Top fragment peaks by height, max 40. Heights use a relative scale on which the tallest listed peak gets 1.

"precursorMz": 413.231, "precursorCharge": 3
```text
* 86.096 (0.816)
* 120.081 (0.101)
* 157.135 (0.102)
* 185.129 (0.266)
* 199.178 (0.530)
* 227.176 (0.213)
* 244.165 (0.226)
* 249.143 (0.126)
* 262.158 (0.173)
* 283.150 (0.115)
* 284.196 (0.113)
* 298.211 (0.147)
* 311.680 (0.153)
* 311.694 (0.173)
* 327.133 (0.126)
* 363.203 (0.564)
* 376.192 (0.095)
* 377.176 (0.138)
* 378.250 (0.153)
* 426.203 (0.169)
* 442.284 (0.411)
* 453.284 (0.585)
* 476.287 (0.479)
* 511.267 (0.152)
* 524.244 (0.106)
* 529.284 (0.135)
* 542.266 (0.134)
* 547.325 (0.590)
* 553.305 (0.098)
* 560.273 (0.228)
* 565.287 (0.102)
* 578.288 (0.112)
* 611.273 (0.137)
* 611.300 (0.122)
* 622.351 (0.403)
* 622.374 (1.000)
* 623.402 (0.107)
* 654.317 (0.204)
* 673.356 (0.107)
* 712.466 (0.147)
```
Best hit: FIDTTLAITSR
Certainty: very strong
Also possible: none close
Modifications: none; Molecular formula: C55H92N14O18; Theoretical neutral mass: 1236.6714 Da; Cleavages seen: 5 of 10; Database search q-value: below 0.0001; From protein: Mitochondrial import inner membrane translocase subunit Tim8 B (TIMM8B, Q9Y5J9); Measured neutral mass: 1236.671 Da; Stretches of unproven order: F1-D3, T9-R11
Peak assignments:
```text
* 86.096 (0.816) imm. L/I
* 120.081 (0.101) imm. F
* 157.135 (0.102) unassigned
* 185.129 (0.266) unassigned
* 199.178 (0.530) unassigned
* 227.176 (0.213) unassigned
* 244.165 (0.226) unassigned
* 249.143 (0.126) unassigned
* 262.158 (0.173) unassigned
* 283.150 (0.115) unassigned
* 284.196 (0.113) unassigned
* 298.211 (0.147) unassigned
* 311.680 (0.153) unassigned
* 311.694 (0.173) unassigned
* 327.133 (0.126) unassigned
* 363.203 (0.564) y3
* 376.192 (0.095) b3
* 377.176 (0.138) unassigned
* 378.250 (0.153) unassigned
* 426.203 (0.169) unassigned
* 442.284 (0.411) unassigned
* 453.284 (0.585) unassigned
* 476.287 (0.479) y4
* 511.267 (0.152) unassigned
* 524.244 (0.106) unassigned
* 529.284 (0.135) unassigned
* 542.266 (0.134) unassigned
* 547.325 (0.590) y5
* 553.305 (0.098) unassigned
* 560.273 (0.228) b5-H2O
* 565.287 (0.102) unassigned
* 578.288 (0.112) b5
* 611.273 (0.137) unassigned
* 611.300 (0.122) unassigned
* 622.351 (0.403) unassigned
* 622.374 (1.000) unassigned
* 623.402 (0.107) unassigned
* 654.317 (0.204) unassigned
* 673.356 (0.107) b6-H2O
* 712.466 (0.147) unassigned
```

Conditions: The material is from Homo sapiens. Experimental condition: material: induced pluripotent stem cells; strain: 32R1-P32. Protein digestion was performed with trypsin. Recorded on TripleTOF 5600.